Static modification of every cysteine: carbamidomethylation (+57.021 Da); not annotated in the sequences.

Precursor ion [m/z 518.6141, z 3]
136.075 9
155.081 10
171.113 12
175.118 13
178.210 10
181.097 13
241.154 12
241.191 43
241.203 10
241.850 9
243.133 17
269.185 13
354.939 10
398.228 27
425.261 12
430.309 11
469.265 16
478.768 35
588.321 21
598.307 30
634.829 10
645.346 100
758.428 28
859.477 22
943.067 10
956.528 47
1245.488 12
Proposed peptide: (+42.01)-ILEAEPTIGYIHR
Confidence: 0.90
Molecular formula: C71H112N18O21 | Monoisotopic mass: 1552.8249 Da | Precursor error: -2.9 ppm | Share of listed intensity explained: 79% | Bond coverage: 10 of 12 | Protein: NADH-quinone oxidoreductase subunit D (nuoD, A5FKI7) | Protein positions: 54-66 | Organism: Flavobacterium johnsoniae | Order not shown by the fragments: I1-L2, I11-H12
Peak annotations: 136.075: immonium Y | 171.113: int. IG | 175.118: y1 | 241.191: a2 | 243.133: int. LE | 269.185: b2 | 398.228: b3 | 425.261: y3 | 469.265: b4 | 478.768: y8^2+ | 588.321: y4 | 598.307: b5 | 645.346: y5 | 758.428: y6 | 859.477: y7 | 956.528: y8

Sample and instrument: Organism(s): Flavobacterium johnsoniae UW101. The sample: strain: UW101; extract: SDS-PAGE gel bands, trypsin digest. Proteins were cut into peptides with trypsin. For these measurements the instrument was Orbitrap Fusion Lumos.